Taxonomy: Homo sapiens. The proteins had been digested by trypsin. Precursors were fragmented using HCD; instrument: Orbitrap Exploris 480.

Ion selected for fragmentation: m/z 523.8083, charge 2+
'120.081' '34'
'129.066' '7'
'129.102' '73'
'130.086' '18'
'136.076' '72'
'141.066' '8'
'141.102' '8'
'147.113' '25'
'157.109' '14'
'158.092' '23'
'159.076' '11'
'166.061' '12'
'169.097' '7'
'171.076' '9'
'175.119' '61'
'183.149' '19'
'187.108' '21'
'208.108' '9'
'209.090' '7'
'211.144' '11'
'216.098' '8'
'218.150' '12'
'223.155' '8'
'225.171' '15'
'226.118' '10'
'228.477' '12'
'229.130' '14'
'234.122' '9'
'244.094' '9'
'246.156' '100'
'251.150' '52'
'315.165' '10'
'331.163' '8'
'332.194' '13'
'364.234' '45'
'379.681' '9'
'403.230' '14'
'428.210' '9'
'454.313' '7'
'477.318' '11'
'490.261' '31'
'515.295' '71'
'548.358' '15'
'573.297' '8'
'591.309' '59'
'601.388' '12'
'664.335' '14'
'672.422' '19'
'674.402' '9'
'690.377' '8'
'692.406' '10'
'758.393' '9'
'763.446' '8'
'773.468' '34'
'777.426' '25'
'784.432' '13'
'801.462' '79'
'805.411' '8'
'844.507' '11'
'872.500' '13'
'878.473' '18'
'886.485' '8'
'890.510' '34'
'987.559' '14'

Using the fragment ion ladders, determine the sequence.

At charge 2+, a precursor m/z of 523.8083 gives a neutral mass of 1045.602 Da.

Start at 19.018 (water plus a proton) and follow the y series from the C-terminus:
y1 175.119: +156.101 = R
y2 246.156: +71.037 = A
y ion 777.426: +531.270 = a gap, not read here
y ion 890.510: +113.084 = L/I
Final y -> MH+: 156.10 = R

The b ladder begins at 1.007 (a proton) and is read from the N-terminus:
b ion 454.313: +453.306 = a gap, not read here
b ion 601.388: +147.075 = F
b ion 672.422: +71.034 = A
b ion 801.462: +129.040 = E
b ion 872.500: +71.038 = A
What remains between the final b ion and the whole peptide (MH+, less water)? 156.10 = R

b 454.313 plus y 777.426 differs from the neutral mass plus two protons by 184.12 = maybe A + L/I; order not shown

Result: RL[gap 184.12]FAEAR, incomplete where a mass is shown. Each L may be isoleucine.

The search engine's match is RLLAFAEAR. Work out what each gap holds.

- LA: calculated 184.121, observed 184.12
The whole peptide comes to 1045.603 Da, against 1045.602 measured.

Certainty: 99%
Peak annotations:
- 120.081: immonium F
- 157.109: y1-H2O
- 158.092: y1-NH3
- 175.119: y1
- 229.130: y2-NH3
- 246.156: y2
- 454.313: b4
- 515.295: precursor-NH3^2+
- 601.388: b5
- 672.422: b6
- 773.468: a7
- 777.426: y7
- 784.432: b7-NH3
- 801.462: b7
- 844.507: a8
- 872.500: b8
- 890.510: y8
Likely also present: LHILASGADVTSANAK (3+, m/z 523.29): y1 147.113, y2 218.150, b2 251.150, y3 332.194, b3 364.234, y4 403.230, b4 477.318, y5 490.261, b5 548.358, y6 591.309, y7 690.377, b7 692.406, b8 763.446, y8 805.411, b9 878.473